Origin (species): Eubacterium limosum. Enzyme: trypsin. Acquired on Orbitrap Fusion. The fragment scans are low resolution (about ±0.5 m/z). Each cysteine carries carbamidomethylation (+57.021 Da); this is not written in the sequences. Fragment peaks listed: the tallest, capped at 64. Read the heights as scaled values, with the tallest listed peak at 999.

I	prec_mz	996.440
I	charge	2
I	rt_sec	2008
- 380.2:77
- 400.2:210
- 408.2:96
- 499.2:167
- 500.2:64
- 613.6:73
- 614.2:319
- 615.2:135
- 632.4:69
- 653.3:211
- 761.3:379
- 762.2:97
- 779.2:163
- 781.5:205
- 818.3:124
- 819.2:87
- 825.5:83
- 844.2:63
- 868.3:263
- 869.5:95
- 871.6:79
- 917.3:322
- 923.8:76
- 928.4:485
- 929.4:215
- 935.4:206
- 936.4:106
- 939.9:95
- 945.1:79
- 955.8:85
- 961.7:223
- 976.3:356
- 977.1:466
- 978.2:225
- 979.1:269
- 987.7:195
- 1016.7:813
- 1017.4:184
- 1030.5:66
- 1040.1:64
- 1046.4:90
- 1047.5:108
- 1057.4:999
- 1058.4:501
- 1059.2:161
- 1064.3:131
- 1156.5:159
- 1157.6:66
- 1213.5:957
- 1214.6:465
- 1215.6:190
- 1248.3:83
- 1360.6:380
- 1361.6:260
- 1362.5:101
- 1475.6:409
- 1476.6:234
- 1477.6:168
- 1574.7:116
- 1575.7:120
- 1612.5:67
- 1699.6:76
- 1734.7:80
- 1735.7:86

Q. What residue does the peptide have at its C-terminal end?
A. Lysine [K].

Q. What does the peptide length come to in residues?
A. Residues: 16.

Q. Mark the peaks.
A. 400.2 = b3-18 | 499.2 = b4-18 | 614.2 = b5-18 | 632.4 = b5 | 653.3 = y5 | 761.3 = b6-18 | 779.2 = b6 | 781.5 = y6 | 818.3 = b7-18 | 868.3 = y14^2 | 917.3 = b8-18 | 928.4 = y7 | 929.4 = y7 13C | 935.4 = b8 | 936.4 = b8 13C | 987.7 = precursor-18^2 | 1046.4 = b9-18 | 1047.5 = b9-17 | 1057.4 = y8 | 1058.4 = y8 13C | 1064.3 = b9 | 1156.5 = y9 | 1157.6 = y9 13C | 1213.5 = y10 | 1214.6 = y10 13C | 1360.6 = y11 | 1361.6 = y11 13C | 1475.6 = y12 | 1476.6 = y12 13C | 1574.7 = y13 | 1575.7 = y13 13C | 1734.7 = y14 | 1735.7 = y14 13C

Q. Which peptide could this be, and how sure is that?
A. EQCVDFGVEFQTEEFK
Reliability: very strong, 99%
Close rivals: none

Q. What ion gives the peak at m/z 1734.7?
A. m/z 1734.7 represents y14, namely the last 14 residues (CVDFGVEFQTEEFK), charge 1+.